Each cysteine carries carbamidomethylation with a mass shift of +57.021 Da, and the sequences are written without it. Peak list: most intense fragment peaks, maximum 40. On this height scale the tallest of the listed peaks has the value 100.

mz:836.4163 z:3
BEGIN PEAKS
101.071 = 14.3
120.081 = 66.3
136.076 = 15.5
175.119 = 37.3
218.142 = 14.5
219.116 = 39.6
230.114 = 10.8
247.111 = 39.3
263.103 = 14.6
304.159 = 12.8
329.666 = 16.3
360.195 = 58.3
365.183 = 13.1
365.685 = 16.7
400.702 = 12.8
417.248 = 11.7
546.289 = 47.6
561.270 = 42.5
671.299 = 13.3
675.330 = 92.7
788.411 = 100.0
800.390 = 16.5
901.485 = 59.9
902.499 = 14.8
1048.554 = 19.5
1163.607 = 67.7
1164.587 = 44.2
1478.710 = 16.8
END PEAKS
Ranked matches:
1) M(+15.99)VISNPAATQSDIDFLIEEIER (0.99)
PTMs: oxidation on M1
Mass error: +0.4 ppm
Matched intensity: 83%
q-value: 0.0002
Species: Mus musculus
Order taken from the database: M1-V2, S4-N5, P6-A8, T9-Q10, S11-I13
Annotated peaks: 101.071 -> immonium Q | 120.081 -> immonium F | 175.119 -> y1 | 219.116 -> a2 | 230.114 -> internal-TQ | 247.111 -> b2 | 263.103 -> internal-DF | 304.159 -> y2 | 360.195 -> b3 | 417.248 -> y3 | 546.289 -> y4 | 561.270 -> b5 | 675.330 -> y5 | 788.411 -> y6 | 800.390 -> b8 | 901.485 -> y7 | 1048.554 -> y8 | 1163.607 -> y9 | 1478.710 -> y12

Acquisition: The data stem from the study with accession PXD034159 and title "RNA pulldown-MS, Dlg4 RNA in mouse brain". The sample derives from Mus musculus. Experimental condition: material: brain lysate; extract: RNA pulldown eluate (biotin elution). Digestion enzyme: trypsin. Data acquired on Q Exactive HF.